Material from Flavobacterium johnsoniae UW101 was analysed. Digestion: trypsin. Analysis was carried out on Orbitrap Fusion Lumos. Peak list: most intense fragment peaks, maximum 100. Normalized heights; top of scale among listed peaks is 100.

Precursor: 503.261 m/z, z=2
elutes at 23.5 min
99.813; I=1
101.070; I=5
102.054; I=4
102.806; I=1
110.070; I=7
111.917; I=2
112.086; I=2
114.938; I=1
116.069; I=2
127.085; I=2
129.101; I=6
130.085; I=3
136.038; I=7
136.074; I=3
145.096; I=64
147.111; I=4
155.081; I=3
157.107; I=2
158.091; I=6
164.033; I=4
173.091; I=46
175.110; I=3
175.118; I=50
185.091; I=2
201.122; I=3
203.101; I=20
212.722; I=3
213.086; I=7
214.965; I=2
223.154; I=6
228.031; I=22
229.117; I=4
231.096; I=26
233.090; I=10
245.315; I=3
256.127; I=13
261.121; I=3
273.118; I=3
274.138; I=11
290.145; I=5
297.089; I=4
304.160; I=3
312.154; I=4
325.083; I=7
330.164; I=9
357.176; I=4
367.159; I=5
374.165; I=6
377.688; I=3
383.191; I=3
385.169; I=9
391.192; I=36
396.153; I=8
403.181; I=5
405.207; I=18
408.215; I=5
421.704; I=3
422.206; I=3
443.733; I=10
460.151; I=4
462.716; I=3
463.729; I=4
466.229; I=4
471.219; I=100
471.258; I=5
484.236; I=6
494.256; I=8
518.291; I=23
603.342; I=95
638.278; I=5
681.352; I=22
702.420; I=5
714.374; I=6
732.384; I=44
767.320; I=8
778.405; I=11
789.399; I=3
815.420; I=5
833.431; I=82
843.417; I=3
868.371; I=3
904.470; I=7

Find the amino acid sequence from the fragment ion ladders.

Since the precursor at m/z 503.261 has charge 2+, its neutral mass is 1004.507 Da.

The y-ion series, read from the C-terminus, with a start of 19.018 (water plus a proton):
y1 175.118: +156.100 = R
y2 290.145: +115.027 = D
y3 391.192: +101.047 = T
y5 603.342: +212.150 = tentatively L/I + V, order unknown
y6 732.384: +129.042 = E
y7 833.431: +101.047 = T
y8 904.470: +71.039 = A
Intact peptide (MH+) less the final y ion: 101.04 = T

b series, read from the N-terminus, starting from a proton (1.007):
b2 173.091: +172.084 = tentatively A + T, order unknown
b3 274.138: +101.047 = T
b4 403.181: +129.043 = E

Result: TATE[gap 212.150]TDR, incomplete where a mass is shown.

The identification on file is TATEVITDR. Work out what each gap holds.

VI weighs 212.152, for the gap of 212.150.
The peptide's calculated mass is 1004.514 Da.

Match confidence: 99%
Interpreted peaks: 175.118: y1, 290.145: y2, 391.192: y3, 603.342: y5, 732.384: y6, 833.431: y7, 904.470: y8, 173.091: b2, 274.138: b3, 403.181: b4, 157.107: y1-H2O, 158.091: y1-NH3, 273.118: y2-NH3, 374.165: y3-NH3, 714.374: y6-H2O, 815.420: y7-H2O, 408.215: y7-H2O²⁺, 443.733: y8-H2O²⁺, 155.081: b2-H2O, 256.127: b3-H2O, 385.169: b4-H2O, 484.236: b5-H2O, 145.096: a2, 494.256: parent-H2O²⁺, 201.122: internal-EV-CO, 203.101: internal-TE-CO, 213.086: internal-TE-H2O, 229.117: internal-EV, 231.096: internal-TE, 312.154: internal-TEV-H2O, 330.164: internal-TEV, 102.054: imm E, 112.086: imm R-NH3